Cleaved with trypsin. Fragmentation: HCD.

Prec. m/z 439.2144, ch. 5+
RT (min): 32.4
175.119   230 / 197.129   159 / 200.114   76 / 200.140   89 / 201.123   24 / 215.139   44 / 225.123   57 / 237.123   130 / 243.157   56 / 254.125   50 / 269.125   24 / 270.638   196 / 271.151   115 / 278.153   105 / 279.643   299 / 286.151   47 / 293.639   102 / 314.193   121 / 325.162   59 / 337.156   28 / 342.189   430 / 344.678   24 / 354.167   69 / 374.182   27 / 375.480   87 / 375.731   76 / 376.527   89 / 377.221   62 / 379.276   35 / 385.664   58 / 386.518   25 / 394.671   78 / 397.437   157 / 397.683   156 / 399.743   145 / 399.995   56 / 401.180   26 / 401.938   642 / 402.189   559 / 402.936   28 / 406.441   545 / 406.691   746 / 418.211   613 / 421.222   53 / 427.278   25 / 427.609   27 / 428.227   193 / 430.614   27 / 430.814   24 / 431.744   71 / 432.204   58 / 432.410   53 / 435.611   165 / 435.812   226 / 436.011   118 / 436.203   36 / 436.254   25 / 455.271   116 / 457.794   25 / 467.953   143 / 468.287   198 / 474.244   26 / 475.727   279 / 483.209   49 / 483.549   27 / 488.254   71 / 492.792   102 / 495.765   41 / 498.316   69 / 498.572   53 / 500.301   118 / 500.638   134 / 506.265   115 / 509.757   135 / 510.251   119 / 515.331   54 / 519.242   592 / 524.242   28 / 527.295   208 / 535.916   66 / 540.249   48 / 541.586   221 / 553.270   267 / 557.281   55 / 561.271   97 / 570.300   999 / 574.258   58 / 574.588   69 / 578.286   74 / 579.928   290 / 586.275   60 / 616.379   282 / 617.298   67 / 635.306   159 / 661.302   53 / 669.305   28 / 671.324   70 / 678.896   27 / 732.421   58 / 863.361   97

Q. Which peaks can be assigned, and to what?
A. 175.119 = y_1 +R, 344.678 = y_5++, 475.727 = y_7++ +DF, 519.242 = y_8++ +S, 669.305 = y_10++ +YH, 498.572 = y_11+++ +R, 541.586 = y_12+++ +E, 579.928 = y_13+++ +D, 200.114 = b_1 +(+43.01)-R, 271.151 = b_2 +A, 342.189 = b_3 +A, 455.271 = b_4 +L, 570.300 = b_5 +D, 428.227 = b_7++ +ER, 509.757 = b_8++ +Y, 578.286 = b_9++ +H, 540.249 = b_13+++, 401.180 = y_3-NH3, 557.281 = y_4-NH3, 671.324 = y_5-NH3, 254.125 = b_2-NH3, 325.162 = b_3-NH3, 553.270 = b_5-NH3, 243.157 = a_2, 314.193 = a_3, 427.278 = a_4, 435.611 = precursor-H2O^5, 435.812 = precursor-NH3^5, 286.151 = internal ER, 586.275 = internal ERYH, 436.011 = precursor-NH3^5 13C

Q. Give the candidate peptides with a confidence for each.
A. (+43.01)-RAALDERYHSDFNRQDR
Estimated confidence: 0.99
Not ruled out: none